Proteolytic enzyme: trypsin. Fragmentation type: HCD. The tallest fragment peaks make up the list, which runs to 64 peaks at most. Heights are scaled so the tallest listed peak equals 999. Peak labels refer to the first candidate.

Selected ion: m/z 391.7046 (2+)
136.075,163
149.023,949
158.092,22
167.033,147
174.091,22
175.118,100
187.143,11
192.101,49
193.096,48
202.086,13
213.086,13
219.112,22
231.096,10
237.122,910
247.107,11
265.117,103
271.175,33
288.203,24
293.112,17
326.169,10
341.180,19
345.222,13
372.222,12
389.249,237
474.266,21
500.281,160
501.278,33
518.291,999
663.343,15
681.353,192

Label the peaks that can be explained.
y1+ 175.118
y2+ 288.203
y3+ 389.249
y4+ 518.291
y5+ 681.353
y5++ 341.180
b2+ 265.117
y1-NH3+ 158.092
y2-NH3+ 271.175
y3-NH3+ 372.222
y4-H2O+ 500.281
y5-H2O+ 663.343
b2-H2O+ 247.107
a2+ 237.122
int ET-H2O 213.086
int ET 231.096
int YE 293.112
imm(Y) 136.075

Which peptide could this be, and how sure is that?
TYETIR [high]

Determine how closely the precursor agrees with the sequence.
Using the theoretical m/z of 391.7058, one obtains an error of -3.0 ppm.

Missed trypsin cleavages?
Zero.